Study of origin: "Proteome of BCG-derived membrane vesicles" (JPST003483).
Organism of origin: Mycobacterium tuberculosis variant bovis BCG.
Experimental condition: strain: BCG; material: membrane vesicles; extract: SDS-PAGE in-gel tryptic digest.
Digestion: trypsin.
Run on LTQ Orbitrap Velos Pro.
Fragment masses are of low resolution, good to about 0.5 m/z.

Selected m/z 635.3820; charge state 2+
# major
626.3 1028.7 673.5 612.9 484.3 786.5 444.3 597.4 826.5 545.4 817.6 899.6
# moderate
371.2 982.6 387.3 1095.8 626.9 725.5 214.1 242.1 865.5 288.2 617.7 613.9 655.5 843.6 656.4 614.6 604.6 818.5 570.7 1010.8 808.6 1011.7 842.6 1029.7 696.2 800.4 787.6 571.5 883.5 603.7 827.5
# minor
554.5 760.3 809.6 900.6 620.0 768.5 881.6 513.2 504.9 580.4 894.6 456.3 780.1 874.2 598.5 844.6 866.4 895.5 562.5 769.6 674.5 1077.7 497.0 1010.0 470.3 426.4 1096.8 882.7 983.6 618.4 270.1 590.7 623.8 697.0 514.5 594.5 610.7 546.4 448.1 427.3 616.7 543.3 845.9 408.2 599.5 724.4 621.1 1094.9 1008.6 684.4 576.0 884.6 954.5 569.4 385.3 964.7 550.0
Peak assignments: 288.2 = y_2, 387.3 = y_3, 444.3 = y_4, 545.4 = y_5, 673.5 = y_6, 786.5 = y_7, 899.6 = y_8, 1028.7 = y_9, 242.1 = b_2, 371.2 = b_3, 484.3 = b_4, 597.4 = b_5, 725.5 = b_6, 826.5 = b_7, 883.5 = b_8, 982.6 = b_9, 1095.8 = b_10, 426.4 = y_4-H2O, 655.5 = y_6-H2O, 768.5 = y_7-H2O, 881.6 = y_8-H2O, 808.6 = b_7-H2O, 865.5 = b_8-H2O, 1077.7 = b_10-H2O, 214.1 = a_2, 456.3 = a_4, 626.3 = precursor-H2O²⁺, 546.4 = y_5 M+1, 598.5 = b_5 M+1, 674.5 = y_6 M+1, 787.6 = y_7 M+1, 827.5 = b_7 M+1, 882.7 = y_8-H2O M+1, 884.6 = b_8 M+1, 900.6 = y_8 M+1, 983.6 = b_9 M+1, 1029.7 = y_9 M+1, 1096.8 = b_10 M+1
Plausible peptides: {"[Carbamidomethyl]-AIEILQTGVIR": "moderate, 75%", "none of these": "very low, 25%"}
Measured neutral mass: 1268.749 Da